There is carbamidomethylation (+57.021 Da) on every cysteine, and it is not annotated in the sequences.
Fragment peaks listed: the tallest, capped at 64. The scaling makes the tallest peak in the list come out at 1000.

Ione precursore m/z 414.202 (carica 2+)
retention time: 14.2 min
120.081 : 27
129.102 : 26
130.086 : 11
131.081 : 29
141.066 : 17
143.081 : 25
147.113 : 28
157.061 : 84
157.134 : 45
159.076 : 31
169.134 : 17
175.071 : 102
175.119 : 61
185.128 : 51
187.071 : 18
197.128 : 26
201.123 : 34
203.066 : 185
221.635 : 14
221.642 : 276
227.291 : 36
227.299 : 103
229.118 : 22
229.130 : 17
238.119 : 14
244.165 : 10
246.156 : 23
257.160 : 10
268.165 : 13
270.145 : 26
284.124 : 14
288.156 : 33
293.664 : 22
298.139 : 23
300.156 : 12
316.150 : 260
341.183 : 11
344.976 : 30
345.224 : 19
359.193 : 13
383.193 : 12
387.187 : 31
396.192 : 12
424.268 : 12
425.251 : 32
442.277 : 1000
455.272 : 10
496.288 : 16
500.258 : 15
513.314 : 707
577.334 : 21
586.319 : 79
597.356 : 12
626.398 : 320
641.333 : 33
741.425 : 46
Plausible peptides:
#1 GEM[Oxidation]VTFK	85%
Modified residues: oxidation on M3; Molecular formula: C36H58N8O12S; Monoisotopic mass: 826.3895 Da; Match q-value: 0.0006
Assigned peaks:
y5	641.333
a2	159.076
y1	147.113
imm(F)	120.081
y1-H2O	129.102
y5-CH4SO	577.334
b2	187.071
y1-NH3	130.086

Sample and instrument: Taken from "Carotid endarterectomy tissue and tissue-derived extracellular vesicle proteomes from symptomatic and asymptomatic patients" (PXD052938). Species sampled: Homo sapiens. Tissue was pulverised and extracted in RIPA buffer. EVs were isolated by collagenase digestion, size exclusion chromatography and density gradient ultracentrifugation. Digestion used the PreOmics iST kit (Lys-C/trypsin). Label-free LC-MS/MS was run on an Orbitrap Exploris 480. For digestion, trypsin was used. Instrument and fragmentation method: Orbitrap Exploris 480, HCD.